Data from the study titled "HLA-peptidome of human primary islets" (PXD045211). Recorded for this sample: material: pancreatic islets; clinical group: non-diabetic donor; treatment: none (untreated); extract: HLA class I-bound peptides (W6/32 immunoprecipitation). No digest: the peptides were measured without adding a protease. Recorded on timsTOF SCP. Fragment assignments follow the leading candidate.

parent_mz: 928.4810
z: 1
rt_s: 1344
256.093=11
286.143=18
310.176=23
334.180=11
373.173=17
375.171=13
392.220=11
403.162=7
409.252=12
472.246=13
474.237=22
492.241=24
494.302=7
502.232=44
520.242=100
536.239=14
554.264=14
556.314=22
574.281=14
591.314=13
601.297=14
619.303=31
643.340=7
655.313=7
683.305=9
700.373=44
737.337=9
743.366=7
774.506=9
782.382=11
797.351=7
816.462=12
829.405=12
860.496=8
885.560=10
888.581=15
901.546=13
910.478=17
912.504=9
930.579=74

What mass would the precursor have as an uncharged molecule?
927.474 Da. Working: subtract the proton mass 1.00728 from the m/z, then multiply by 1.

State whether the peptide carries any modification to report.
No, none to report.

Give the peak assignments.
520.24	b5
502.23	b5-H2O
700.37	y6
619.30	b6
492.24	a5
310.18	y2
556.31	y4
286.14	b3
373.17	b4
910.48	p-H2O
601.30	b6-H2O
591.31	a6
409.25	y3
829.41	y7
782.38	b7
334.18	internal SFV
643.34	y5

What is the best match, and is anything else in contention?
VEGSFVYK (99%)

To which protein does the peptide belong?
Rab GDP dissociation inhibitor alpha (GDI1, P31150), residues 105 to 112.

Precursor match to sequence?
By calculation the m/z is 928.4775, which means an error of +3.8 ppm.

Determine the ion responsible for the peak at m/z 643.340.
m/z 643.340, ion y5, the last 5 residues (SFVYK), charge 1+.